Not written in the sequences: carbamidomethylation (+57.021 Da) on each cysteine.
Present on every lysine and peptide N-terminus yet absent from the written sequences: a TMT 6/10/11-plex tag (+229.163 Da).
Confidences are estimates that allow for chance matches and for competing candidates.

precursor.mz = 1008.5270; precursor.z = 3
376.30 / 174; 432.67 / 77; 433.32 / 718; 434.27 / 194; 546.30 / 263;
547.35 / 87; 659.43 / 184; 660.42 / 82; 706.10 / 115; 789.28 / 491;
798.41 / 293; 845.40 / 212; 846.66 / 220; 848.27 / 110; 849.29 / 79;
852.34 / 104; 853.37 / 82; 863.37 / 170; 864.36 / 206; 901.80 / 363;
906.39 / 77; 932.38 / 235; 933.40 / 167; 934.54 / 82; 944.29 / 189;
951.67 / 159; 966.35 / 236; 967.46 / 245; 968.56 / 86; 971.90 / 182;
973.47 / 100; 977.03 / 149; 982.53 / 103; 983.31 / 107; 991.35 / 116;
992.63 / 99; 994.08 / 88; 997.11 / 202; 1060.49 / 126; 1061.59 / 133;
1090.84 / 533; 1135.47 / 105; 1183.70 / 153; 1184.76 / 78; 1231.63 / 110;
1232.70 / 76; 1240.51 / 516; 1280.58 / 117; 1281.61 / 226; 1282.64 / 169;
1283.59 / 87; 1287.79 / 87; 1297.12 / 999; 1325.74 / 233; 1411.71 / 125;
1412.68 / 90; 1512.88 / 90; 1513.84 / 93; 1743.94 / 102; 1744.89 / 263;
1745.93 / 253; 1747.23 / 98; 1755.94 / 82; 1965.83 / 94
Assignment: FIQYANPAFETTMGYQSGELIGK (99%)
Modified residues: only the fixed ones
Precursor error: +2.5 ppm
Share of listed intensity explained: 36%
Bonds covered: 13 of 22
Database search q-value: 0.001
Protein match: High affinity cAMP-specific and IBMX-insensitive 3',5'-cyclic phosphodiesterase 8A (PDE8A, O60658)
Protein's organism: Homo sapiens
Measured neutral mass: 3022.559 Da
Matched peaks: 376.30 (y1), 433.32 (y2), 546.30 (y3), 659.43 (y4), 845.40 (y6), 932.38 (y7), 1060.49 (y8), 1280.58 (y10), 1411.71 (y11), 1512.88 (y12), 852.34 (b5), 966.35 (b6), 1281.61 (b9), 1743.94 (b13), 982.53 (b15++), 971.90 (y16-H2O++), 973.47 (b15-H2O++), 706.10 (b10++ or y11++), 434.27 (y2 isotope), 547.35 (y3 isotope), 660.42 (y4 isotope), 933.40 (y7 isotope), 1282.64 (b9 isotope), 1412.68 (y11 isotope), 1513.84 (y12 isotope)

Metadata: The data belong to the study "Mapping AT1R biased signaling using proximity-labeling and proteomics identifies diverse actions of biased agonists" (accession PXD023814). The sample was obtained from Homo sapiens. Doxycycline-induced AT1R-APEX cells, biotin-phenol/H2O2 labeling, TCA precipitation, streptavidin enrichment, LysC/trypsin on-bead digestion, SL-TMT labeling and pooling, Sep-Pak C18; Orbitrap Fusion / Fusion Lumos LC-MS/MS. Sample conditions: material: cells (streptavidin-enriched proximity-labeled proteins); genotype: doxycycline-inducible AT1R-APEX overexpression; extract: biotin-streptavidin enrichment; method: TMT multiplexed labeling, Orbitrap. Enzyme used for proteolysis: trypsin. Fragmentation = CID. Fragment m/z values are accurate only to about 0.5.